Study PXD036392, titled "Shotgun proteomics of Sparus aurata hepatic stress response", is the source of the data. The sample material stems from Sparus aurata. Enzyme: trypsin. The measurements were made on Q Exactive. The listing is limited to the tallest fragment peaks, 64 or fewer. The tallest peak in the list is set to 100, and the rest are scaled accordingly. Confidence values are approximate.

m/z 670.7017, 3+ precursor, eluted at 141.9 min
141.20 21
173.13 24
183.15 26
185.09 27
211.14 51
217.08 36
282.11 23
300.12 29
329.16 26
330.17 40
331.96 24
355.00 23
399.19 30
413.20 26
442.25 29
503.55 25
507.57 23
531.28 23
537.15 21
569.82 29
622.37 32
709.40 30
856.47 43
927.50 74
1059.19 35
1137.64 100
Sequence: ETSLSELLPLAFSPAHLGK (90%)
Modifications: none | Molecular formula: C92H148N22O28 | Mass error: -0.0 ppm | Share of listed intensity explained: 43% | Bond coverage: 5 of 18 | Protein match: Cytidine deaminase (zgc:103586, A0A671UIU3) | Location: 116-134 | Measured neutral mass: 2009.083 Da | Residues the ladder does not order: E1-L8, P9-L10, P14-K19
Annotation:
  1137.64 y(11)
  927.50 y(9)
  856.47 y(8)
  330.17 LSE internal
  622.37 y(6)
  709.40 y(7)
  300.12 b(3)-18
  413.20 b(4)-18